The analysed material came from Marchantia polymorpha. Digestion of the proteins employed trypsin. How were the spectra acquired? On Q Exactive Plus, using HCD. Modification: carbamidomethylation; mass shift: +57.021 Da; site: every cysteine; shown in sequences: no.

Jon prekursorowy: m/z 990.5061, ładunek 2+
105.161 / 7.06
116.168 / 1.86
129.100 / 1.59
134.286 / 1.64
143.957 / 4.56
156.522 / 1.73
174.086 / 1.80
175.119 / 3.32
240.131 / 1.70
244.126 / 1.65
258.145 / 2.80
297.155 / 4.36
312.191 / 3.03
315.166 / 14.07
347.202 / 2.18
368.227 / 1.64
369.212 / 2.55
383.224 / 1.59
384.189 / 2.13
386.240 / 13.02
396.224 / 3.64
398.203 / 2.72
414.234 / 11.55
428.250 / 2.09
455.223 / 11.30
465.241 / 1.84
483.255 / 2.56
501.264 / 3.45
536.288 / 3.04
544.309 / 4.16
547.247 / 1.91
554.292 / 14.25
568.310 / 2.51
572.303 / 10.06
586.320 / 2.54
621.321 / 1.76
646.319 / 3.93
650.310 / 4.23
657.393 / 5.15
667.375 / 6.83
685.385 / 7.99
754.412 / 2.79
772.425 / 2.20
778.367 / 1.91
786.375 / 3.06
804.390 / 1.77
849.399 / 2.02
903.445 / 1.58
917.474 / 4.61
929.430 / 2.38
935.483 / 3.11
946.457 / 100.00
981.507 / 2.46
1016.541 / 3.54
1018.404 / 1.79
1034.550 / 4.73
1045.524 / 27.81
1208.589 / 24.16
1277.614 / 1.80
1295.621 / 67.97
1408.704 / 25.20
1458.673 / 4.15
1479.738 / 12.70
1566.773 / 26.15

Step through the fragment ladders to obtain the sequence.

The precursor sits at m/z 990.5061 with charge 2+, so the neutral mass is 1978.998 Da.

Start at 19.018 (water plus a proton) and follow the y series from the C-terminus:
y1 175.119: +156.101 = R
y3 347.202: +172.083 = a gap that could be A + T
y 650.310: +303.108 = a gap of unknown composition
y 778.367: +128.057 = Q
y 849.399: +71.032 = A
y 946.457: +97.058 = P
y 1045.524: +99.067 = V
y 1208.589: +163.065 = Y
y 1295.621: +87.032 = S
y 1408.704: +113.083 = L/I
y 1479.738: +71.034 = A
y 1566.773: +87.035 = S
Going from the last y ion to the whole peptide (MH+): 413.23 = a gap of unknown composition

b ladder (N-terminus first), start = proton (1.007):
b 258.145: +257.138 = a gap that could be E + K, or R + T
b 315.166: +57.021 = G
b 414.234: +99.068 = V
b 501.264: +87.030 = S
b 572.303: +71.039 = A
b 685.385: +113.082 = L/I
b 772.425: +87.040 = S
b 935.483: +163.058 = Y
b 1034.550: +99.067 = V

What the steps support is {257.138}GVSALSYVPAQ{303.108}{172.083}R; they leave the rest open. I and L are not distinguished.

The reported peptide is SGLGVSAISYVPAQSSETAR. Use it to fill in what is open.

257.138 Da is SGL, whose residues add up to 257.138.
303.108 Da is SSE, whose residues add up to 303.107.
172.083 Da is TA, whose residues add up to 172.085.
Whole peptide: calculated 1978.996 Da, measured 1978.998.

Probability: 99%
Assignments: y1 +R 175.119, y3 +TA 347.202, y6 +SSE 650.310, y7 +Q 778.367, y8 +A 849.399, y9 +P 946.457, y10 +V 1045.524, y11 +Y 1208.589, y12 +S 1295.621, y13 +I 1408.704, y14 +A 1479.738, y15 +S 1566.773, b3 +SGL 258.145, b4 +G 315.166, b5 +V 414.234, b6 +S 501.264, b7 +A 572.303, b8 +I 685.385, b9 +S 772.425, b10 +Y 935.483, b11 +V 1034.550, y9-NH3 929.430, y12-H2O 1277.614, b3-H2O 240.131, b4-H2O 297.155, b5-H2O 396.224, b6-H2O 483.255, b7-H2O 554.292, b8-H2O 667.375, b9-H2O 754.412, b10-H2O 917.474, b11-H2O 1016.541, a5 386.240, a7 544.309, a8 657.393, precursor-H2O^2+ 981.507, internal PAQS 384.189